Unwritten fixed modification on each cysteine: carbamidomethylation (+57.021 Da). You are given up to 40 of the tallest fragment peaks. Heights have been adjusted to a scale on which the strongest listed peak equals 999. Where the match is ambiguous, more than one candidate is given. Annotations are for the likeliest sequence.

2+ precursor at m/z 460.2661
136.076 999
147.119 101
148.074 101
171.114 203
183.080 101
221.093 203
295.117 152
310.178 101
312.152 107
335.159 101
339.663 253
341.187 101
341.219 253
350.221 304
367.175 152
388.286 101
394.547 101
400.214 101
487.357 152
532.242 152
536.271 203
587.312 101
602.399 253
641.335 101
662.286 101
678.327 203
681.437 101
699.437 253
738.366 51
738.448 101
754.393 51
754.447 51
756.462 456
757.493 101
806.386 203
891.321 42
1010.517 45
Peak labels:
- 136.08: immonium Y
- 221.09: b2
- 312.15: int PDV
- 341.22: y6-H2O(2+)
- 350.22: y6(2+)
- 388.29: y3
- 487.36: y4
- 532.24: b5
- 602.40: y5
- 681.44: y6-H2O
- 699.44: y6
- 738.45: y7-H2O
- 756.46: y7
Proposed sequence: YGPDVLKK
Estimated confidence: very strong, 99%
PTMs: none
Formula: C43H70N10O12
Monoisotopic mass: 918.5175 Da
Matched intensity: 55%
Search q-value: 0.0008
From protein: Adenylosuccinate synthetase, chloroplastic (LOC101489919, A0A1S2XTT5)
Organism: Cicer arietinum

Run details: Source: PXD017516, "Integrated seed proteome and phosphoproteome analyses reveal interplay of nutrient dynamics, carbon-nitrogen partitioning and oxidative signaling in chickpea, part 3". Species: Cicer arietinum. Phenol extraction with methanolic ammonium acetate precipitation, TFE-based in-solution trypsin digestion, TiO2 phosphopeptide enrichment; LC-MS/MS on TripleTOF 6600. The peptides come from proteins digested with trypsin. Data were collected on TripleTOF 6600.